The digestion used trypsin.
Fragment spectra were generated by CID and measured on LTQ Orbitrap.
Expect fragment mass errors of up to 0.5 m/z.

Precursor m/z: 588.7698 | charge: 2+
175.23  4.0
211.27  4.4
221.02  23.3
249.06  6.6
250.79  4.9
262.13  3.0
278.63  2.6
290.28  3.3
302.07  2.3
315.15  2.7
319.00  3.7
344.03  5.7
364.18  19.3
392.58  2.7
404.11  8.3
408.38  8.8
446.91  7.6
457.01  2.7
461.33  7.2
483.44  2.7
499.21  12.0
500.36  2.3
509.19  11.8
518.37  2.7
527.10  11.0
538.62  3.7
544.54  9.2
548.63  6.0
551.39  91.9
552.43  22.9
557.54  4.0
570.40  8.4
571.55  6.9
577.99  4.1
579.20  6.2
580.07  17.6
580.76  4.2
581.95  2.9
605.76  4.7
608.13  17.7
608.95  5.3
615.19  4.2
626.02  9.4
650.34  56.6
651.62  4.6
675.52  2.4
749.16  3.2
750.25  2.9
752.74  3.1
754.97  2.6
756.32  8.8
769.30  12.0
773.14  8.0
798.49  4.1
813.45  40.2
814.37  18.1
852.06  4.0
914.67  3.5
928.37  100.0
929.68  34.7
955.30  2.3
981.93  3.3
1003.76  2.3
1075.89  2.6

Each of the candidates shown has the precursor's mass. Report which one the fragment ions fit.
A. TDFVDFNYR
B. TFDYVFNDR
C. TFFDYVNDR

B, sequence TFDYVFNDR. In terms of matched b and y ions, the counts are 6 for A, 14 for B and 8 for C.

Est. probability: 0.99
Fragment annotation: 175.23: y1+, 221.02: a2+, 249.06: b2+, 290.28: y2+, 364.18: b3+, 404.11: y3+, 499.21: a4+, 509.19: b4-H2O+, 527.10: b4+, 551.39: y4+, 552.43: y4+ isotope, 580.07: precursor-H2O++, 608.13: b5-H2O+, 608.95: b5-H2O+ isotope, 626.02: b5+, 650.34: y5+, 813.45: y6+, 814.37: y6+ isotope, 928.37: y7+